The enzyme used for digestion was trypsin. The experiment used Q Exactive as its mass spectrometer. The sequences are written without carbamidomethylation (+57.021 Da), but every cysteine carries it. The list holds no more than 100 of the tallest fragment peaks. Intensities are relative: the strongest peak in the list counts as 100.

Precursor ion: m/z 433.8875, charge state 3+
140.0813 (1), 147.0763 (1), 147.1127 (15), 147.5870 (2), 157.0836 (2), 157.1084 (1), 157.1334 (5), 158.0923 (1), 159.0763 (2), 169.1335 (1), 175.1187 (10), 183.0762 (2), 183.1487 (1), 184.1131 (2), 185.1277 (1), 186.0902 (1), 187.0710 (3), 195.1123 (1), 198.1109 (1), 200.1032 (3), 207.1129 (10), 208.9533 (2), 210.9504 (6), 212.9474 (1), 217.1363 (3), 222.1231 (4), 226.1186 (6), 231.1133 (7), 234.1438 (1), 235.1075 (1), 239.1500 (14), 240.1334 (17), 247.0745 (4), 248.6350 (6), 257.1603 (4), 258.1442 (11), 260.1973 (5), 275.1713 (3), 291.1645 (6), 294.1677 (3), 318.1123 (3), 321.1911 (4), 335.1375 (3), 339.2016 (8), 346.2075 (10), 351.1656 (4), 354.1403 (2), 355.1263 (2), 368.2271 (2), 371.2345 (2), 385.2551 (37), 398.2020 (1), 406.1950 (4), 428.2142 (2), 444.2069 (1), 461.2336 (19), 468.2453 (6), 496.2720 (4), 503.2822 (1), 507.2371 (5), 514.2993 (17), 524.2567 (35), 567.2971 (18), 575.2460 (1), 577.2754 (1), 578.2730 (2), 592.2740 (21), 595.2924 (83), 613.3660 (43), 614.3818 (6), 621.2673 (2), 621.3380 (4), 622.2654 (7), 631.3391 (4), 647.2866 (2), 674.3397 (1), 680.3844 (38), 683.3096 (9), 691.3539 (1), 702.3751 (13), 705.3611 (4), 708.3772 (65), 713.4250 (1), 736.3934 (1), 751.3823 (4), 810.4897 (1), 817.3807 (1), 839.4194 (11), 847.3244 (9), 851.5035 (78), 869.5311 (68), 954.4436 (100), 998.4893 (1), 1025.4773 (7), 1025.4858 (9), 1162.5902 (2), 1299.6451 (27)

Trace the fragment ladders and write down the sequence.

With a charge of 3+, the precursor at m/z 433.8875 amounts to 1298.641 Da as a neutral molecule.

The y ions, taken from the C-terminus, build up from water plus a proton (19.018):
y1 147.1127: +128.0949 = K
y2 275.1713: +128.0586 = Q
y3 346.2075: +71.0362 = A
y4 461.2336: +115.0261 = D
y5 592.2740: +131.0404 = M
y6 705.3611: +113.0871 = L/I
y ion 1162.5902: +457.2291 = a gap, left open
What is left from the last y ion to MH+: 137.06 = H

b ions read from the N-terminal end; the starting point is a proton (1.007):
b2 294.1677: +293.1604 = maybe H + R; order not shown
b4 524.2567: +230.0890 = maybe E + T, or M + V; order not shown
b5 595.2924: +71.0357 = A
b6 708.3772: +113.0848 = L/I
b7 839.4194: +131.0422 = M
b8 954.4436: +115.0242 = D
b9 1025.4858: +71.0422 = A
Taking water and the last b ion from MH+ leaves 256.15 = maybe K + Q; order not shown

From b 294.1677, y 1162.5902 and the neutral mass: 156.10 = R

Result: HR{230.0890}ALMDAQK, incomplete where a mass is shown. Each L may be isoleucine.

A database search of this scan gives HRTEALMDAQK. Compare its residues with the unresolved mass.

TE accounts for the 230.0890 gap (calc. 230.090).
Total: 1298.640 Da calculated, 1298.641 Da from the precursor.

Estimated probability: 99%
Annotation: y1 +K (147.1127), y2 +Q (275.1713), y3 +A (346.2075), y4 +D (461.2336), y5 +M (592.2740), y6 +L (705.3611), y10 (1162.5902), b2 +HR (294.1677), b2 2+ (147.5870), b3 2+ +T (198.1109), b4 +E (524.2567), b5 +A (595.2924), b6 +L (708.3772), b7 +M (839.4194), b8 +D (954.4436), b9 +A (1025.4858), b10 2+ +Q (577.2754), y2-H2O (257.1603), y2-NH3 (258.1442), y4-NH3 (444.2069), y5-NH3 (575.2460), b4-NH3 (507.2371), b5-NH3 (578.2730), b6-NH3 (691.3539), a5 (567.2971), a6 (680.3844), precursor-NH3 3+ (428.2142), precursor (1299.6451), int(AL-CO) (157.1334), int(DA-CO) (159.0763), int(AL) (185.1277), int(DA) (187.0710), int(AQ) (200.1032), int(MD) (247.0745), int(MDA) (318.1123)